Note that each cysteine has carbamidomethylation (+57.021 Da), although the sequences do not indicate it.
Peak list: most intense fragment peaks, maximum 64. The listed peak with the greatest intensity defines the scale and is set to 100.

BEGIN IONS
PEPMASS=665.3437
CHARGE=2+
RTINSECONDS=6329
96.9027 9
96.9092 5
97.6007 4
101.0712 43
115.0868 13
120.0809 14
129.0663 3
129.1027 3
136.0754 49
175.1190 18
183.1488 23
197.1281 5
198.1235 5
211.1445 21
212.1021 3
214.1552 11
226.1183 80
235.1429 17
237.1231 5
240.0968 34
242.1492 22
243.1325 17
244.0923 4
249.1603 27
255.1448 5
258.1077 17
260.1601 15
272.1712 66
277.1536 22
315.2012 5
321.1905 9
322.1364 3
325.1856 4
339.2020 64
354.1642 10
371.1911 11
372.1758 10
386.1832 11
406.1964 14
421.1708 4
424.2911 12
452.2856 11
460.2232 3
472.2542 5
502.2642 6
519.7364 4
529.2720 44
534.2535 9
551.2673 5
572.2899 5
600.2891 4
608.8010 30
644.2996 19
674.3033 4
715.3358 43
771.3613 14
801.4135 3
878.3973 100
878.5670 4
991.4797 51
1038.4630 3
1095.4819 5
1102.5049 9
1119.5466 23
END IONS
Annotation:
175.1190: y1 +R
272.1712: y2 +P
472.2542: y4 +AE
529.2720: y5 +G
644.2996: y6 +N[+0.9840]
715.3358: y7 +A
878.3973: y8 +Y
991.4797: y9 +I
1119.5466: y10 +Q
608.8010: y11++ +P
211.1445: b2 +LP
339.2020: b3 +Q
452.2856: b4 +I
801.4135: b7 +YAN[+0.9840]
255.1448: y2-NH3
1102.5049: y10-NH3
551.2673: y10-H2O++
600.2891: y11-NH3++
321.1905: b3-H2O
183.1488: a2
424.2911: a4
129.0663: int. GA
198.1235: int. PQ-CO
214.1552: int. QI-CO
226.1183: int. PQ
240.0968: int. GAE-H2O
242.1492: int. QI
244.0923: int. AN[+0.9840]G
249.1603: int. IY-CO
258.1077: int. GAE
277.1536: int. IY
502.2642: int. PQIY
101.0712: imm. Q
136.0754: imm. Y
Peptide: LPQIYAN[+0.9840]GAEPR
Match confidence: confident, 99%
Modifications: deamidation on N7
Molecular formula: C59H92N16O19
Monoisotopic mass: 1328.6725 Da
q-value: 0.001
Order not fixed by the main ion series: A9-E10

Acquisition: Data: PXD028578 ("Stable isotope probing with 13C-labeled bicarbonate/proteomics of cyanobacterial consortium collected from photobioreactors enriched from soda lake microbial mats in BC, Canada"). Organism: Phormidium sp. OSCR. Experimental condition: material: cell pellet; treatment: 13C-bicarbonate (2% 13C); setting: stirred photobioreactor, 16:8 h light:dark. Protein digestion was performed with trypsin. Precursors were fragmented using HCD; instrument: Q Exactive.